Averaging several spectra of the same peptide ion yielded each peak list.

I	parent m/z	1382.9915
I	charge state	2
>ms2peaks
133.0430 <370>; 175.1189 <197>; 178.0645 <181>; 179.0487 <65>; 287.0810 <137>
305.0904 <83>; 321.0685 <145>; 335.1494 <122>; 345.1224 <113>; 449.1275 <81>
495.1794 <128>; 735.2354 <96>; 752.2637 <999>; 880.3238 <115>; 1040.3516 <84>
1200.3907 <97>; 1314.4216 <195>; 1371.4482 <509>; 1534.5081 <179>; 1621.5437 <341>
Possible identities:
- GSC[+57.0215]C[+57.0215]GSTFSSLSYGGGC[+57.0215]C[+57.0215]QPC[+57.0215]C[+57.0215]C[+57.0215]R - near certain, 99%
Calculated monoisotopic mass: 2763.9685 Da
Share of listed intensity explained: 92%
Bonds covered: 12 of 23
Peak assignments: y1 at 175.1189, y2 at 335.1494, y3 at 495.1794, y5 at 752.2637, y6 at 880.3238, y7 at 1040.3516, y8 at 1200.3907, y10 at 1314.4216, y11 at 1371.4482, y12 at 1534.5081, y13 at 1621.5437, b3 at 305.0904, y5-NH3 at 735.2354, b3-H2O at 287.0810, int C[+57.0215]C[+57.0215] at 321.0685, int C[+57.0215]C[+57.0215]Q at 449.1275, immonium C(cam) at 133.0430

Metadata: The origin of the sample is Homo sapiens. Ion dissociation was performed by HCD.